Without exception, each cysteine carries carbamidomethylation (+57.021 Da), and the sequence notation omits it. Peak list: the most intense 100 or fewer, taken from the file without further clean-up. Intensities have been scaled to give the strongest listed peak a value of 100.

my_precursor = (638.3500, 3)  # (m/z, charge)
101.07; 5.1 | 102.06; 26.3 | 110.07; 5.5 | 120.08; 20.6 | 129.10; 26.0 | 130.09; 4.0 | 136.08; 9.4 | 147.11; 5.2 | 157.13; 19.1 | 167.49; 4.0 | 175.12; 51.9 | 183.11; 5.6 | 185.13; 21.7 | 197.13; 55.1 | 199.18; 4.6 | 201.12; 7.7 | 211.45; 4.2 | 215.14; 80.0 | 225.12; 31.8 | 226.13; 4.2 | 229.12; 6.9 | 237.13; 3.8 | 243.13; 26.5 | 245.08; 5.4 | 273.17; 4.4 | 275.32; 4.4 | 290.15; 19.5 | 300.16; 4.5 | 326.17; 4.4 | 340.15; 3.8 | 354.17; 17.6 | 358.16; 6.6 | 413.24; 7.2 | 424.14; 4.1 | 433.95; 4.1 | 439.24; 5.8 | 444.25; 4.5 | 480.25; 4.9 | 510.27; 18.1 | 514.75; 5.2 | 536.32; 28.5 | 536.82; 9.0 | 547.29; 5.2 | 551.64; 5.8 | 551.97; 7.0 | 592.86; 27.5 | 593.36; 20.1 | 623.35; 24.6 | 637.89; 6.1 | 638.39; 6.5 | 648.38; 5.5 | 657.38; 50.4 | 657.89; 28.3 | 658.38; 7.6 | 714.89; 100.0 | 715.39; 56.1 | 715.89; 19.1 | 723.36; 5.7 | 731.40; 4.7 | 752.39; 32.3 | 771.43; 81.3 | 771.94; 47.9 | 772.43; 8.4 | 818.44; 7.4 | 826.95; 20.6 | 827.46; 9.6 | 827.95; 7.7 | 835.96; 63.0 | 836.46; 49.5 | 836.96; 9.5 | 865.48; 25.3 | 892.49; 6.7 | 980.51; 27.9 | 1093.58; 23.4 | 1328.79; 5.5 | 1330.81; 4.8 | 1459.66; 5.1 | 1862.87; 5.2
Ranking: {"ELELDELALRALKEDR": "99%"}
PTMs: none; Molecular formula: C82H141N23O29; Precursor error: +0.8 ppm; Backbone bonds with an ion: 12 of 15; From protein: Serine-protein kinase ATM (ATM, Q13315); Neutral mass: 1912.028 Da; Residues the ladder does not order: A8-L9, A11-L12, K13-E14
Annotated peaks: a1 = 102.06; LA-CO internal = 157.13; y1 = 175.12; LA internal = 185.13; LD-CO internal = 201.12; a2 = 215.14; b2-H2O = 225.12; b2-H2O+i = 226.13; LD internal = 229.12; b2 = 243.13; DE internal = 245.08; y2 = 290.15; ELD-H2O internal = 340.15; b3-H2O = 354.17; ELD internal = 358.16; y7^2 = 444.25; y9^2 = 536.32; y9^2+i = 536.82; y4 = 547.29; y10^2 = 592.86; y10^2+i = 593.36; y11-H2O^2 = 648.38; y11^2 = 657.38; y11^2+i = 657.89; y12^2 = 714.89; y12^2+i = 715.39; y12^2+2i = 715.89; y6 = 731.40; y13^2 = 771.43; y13^2+i = 771.94; y14-H2O^2 = 826.95; y14-NH3^2 = 827.46; y14^2 = 835.96; y14^2+i = 836.46; y14^2+2i = 836.96; y15^2 = 892.49

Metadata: This sample is of Homo sapiens origin. Experimental condition: material: peripheral blood mononuclear cells; treatment: inflammatory stimulation plus dexamethasone; extract: nuclear proteins; method: Q Exactive LC-MS/MS. The digestion used trypsin. Frag. method: HCD.